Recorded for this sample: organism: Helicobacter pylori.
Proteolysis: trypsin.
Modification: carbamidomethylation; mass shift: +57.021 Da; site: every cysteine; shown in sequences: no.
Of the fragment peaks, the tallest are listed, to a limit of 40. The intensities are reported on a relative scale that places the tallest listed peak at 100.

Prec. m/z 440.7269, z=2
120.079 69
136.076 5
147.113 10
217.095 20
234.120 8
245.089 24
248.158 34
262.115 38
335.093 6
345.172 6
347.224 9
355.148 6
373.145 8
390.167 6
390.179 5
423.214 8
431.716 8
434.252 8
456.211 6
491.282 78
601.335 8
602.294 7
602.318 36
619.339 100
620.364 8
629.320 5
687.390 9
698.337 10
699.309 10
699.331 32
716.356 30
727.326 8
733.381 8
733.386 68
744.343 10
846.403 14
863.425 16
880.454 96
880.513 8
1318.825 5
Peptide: FNQGSVTK
Confidence in the match: 0.99
Close rivals: none close
PTMs: none
Chemical formula: C38H61N11O13
Error: -6.6 ppm
Matched intensity: 74%
Backbone bonds with an ion: 6 of 7
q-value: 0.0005
Organism: Helicobacter pylori
Measured neutral mass: 879.439 Da
What each peak is:
147.113 → y1
248.158 → y2
347.224 → y3
491.282 → y5
619.339 → y6
733.386 → y7
262.115 → b2
390.179 → b3
601.335 → y6-H2O
602.318 → y6-NH3
716.356 → y7-NH3
245.089 → b2-NH3
373.145 → b3-NH3
234.120 → a2
431.716 → precursor-H2O^2
880.454 → precursor
120.079 → imm. F